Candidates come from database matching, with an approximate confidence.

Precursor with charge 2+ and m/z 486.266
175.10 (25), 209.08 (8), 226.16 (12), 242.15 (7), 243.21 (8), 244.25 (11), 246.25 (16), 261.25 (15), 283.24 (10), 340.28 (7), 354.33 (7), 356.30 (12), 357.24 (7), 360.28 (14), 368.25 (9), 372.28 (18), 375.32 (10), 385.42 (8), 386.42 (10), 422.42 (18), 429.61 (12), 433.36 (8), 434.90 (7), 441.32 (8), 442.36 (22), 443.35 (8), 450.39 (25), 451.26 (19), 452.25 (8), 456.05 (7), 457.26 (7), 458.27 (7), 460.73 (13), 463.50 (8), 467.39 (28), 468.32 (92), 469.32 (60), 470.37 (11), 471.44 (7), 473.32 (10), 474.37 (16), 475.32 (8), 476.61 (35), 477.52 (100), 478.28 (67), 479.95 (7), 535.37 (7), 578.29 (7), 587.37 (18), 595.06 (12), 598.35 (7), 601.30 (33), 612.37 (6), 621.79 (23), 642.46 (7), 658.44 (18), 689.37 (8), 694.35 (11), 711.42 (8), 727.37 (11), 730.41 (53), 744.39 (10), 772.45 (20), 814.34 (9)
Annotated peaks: [(261.25, "y2 +NK"), (360.28, "y3 +V"), (473.32, "y4 +I"), (587.37, "y5 +N"), (658.44, "y6 +A"), (772.45, "y7 +N"), (422.42, "y8++ +A"), (612.37, "b7"), (711.42, "b8 +V"), (243.21, "y2-H2O"), (368.25, "b5-NH3"), (694.35, "b8-NH3"), (477.52, "precursor-H2O++")]
Hits:
* AGANANIVNK: 99%
Mods: none
Formula: C40H70N14O14
Theoretical neutral mass: 970.5196 Da
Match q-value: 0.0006
Precursor neutral mass: 970.517 Da
Order not fixed by the main ion series: A1-G2, N9-K10

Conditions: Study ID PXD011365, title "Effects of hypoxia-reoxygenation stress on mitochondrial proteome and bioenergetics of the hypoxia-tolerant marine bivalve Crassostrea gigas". The sample was obtained from Magallana gigas. Sample conditions: material: gill mitochondria; extract: phosphoprotein-enriched mitochondrial proteins. The peptides come from proteins digested with trypsin. Fragment tolerance: 0.5 m/z.